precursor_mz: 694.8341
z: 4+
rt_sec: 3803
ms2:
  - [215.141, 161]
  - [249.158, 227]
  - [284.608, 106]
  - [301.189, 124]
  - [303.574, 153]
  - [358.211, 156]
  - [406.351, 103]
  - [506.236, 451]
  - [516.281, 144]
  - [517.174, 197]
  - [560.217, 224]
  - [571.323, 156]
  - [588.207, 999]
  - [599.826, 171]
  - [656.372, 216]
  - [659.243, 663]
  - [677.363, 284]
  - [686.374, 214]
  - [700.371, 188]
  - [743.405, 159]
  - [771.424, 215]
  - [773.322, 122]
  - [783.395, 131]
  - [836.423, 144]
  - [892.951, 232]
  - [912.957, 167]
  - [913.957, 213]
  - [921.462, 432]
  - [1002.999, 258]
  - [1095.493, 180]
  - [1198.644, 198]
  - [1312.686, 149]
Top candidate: HIDC[+47.9847]AAIYGNETEIGEALKENVGPGK
Assignment confidence: 85%
Calculated monoisotopic mass: 2775.3021 Da; Precursor mass error: +1.9 ppm; Intensity explained: 61%; Measured neutral mass: 2775.307 Da
Marked peaks:
y3: 301.189
y4: 358.211
b4: 517.174
a5: 560.217
y6: 571.323
b5: 588.207
y12²⁺: 599.826
y13²⁺: 656.372
b6: 659.243
y7: 700.371
y15²⁺: 771.424
y17²⁺: 892.951
y18-NH3²⁺: 912.957
y18²⁺: 921.462
y19²⁺: 1002.999
y12: 1198.644

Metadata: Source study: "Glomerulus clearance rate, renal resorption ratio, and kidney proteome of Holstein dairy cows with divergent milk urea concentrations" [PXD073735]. The sample material stems from Bos taurus. The sample: strain: German Holstein; material: kidney cortex and medulla; medium: total mixed ration, 15% crude protein. For digestion, trypsin was used. For these measurements the instrument was Q Exactive HF.